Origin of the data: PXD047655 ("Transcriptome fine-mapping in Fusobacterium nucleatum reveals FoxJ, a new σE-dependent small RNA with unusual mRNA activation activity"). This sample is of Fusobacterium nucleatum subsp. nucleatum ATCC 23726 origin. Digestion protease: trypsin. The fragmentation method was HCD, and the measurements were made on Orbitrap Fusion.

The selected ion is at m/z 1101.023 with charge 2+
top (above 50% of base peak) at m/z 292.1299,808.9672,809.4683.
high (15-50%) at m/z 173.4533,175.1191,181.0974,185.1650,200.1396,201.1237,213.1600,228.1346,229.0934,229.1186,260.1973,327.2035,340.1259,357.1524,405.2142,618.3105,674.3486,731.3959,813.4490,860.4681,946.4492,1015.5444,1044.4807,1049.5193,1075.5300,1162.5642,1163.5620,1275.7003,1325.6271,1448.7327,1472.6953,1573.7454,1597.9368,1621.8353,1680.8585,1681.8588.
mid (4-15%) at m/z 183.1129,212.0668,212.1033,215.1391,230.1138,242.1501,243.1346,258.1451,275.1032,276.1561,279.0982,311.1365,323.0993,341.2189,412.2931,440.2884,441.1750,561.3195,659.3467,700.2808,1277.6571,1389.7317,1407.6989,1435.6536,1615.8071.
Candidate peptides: {"NNQTGLTFYSSQELNDLEK": 0.99}
Mods: none; Elemental formula: C94H145N25O36; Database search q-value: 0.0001; Protein: DNA ligase (ligA, Q8RI94); Residues: 12-30; Taxon: Fusobacterium nucleatum
Fragment assignments:
| m/z | ion |
|---|---|
| 212.07 | b2-17 |
| 229.09 | b2 |
| 258.15 | y2-18 |
| 276.16 | y2 |
| 340.13 | b3-17 |
| 357.15 | b3 |
| 441.18 | b4-17 |
| 618.31 | y5 |
| 731.40 | y6 |
| 1075.53 | y9 |
| 1162.56 | y10 |
| 1163.56 | y10 M+1 |
| 1325.63 | y11 |
| 1472.70 | y12 |
| 1573.75 | y13 |